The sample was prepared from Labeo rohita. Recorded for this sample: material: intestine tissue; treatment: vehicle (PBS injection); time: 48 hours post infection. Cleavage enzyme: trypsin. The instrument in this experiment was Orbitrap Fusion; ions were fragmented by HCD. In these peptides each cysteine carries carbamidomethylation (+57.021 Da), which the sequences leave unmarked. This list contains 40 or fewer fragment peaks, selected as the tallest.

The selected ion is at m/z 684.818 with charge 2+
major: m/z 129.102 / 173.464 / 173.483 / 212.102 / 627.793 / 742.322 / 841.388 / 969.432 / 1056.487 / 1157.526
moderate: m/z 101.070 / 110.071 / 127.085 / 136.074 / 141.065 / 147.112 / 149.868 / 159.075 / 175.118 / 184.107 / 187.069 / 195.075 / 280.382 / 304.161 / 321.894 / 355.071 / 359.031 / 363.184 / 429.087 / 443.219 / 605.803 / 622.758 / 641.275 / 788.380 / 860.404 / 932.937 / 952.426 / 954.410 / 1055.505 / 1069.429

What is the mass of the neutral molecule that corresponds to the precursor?
1367.621 Da, from (m/z − 1.00728) × 2.

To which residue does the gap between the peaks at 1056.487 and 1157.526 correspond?
The separation is 101.039, consistent with threonine (T) at residue mass 101.048.

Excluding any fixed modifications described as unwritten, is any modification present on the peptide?
No, none.

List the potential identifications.
NPTSQVTYDSEK
ID confidence: 99%

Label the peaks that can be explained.
101.07: imm. Q
129.10: y1-H2O
136.07: imm. Y
147.11: y1
184.11: a2
195.08: b2-NH3
212.10: b2
363.18: y3
627.79: y11 2+
641.28: y5
742.32: y6
841.39: y7
952.43: y8-NH3
1056.49: y9
1157.53: y10

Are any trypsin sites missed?
Zero.

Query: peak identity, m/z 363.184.
Ion y3 is the peak at m/z 363.184: the last 3 residues (SEK), charge 1+.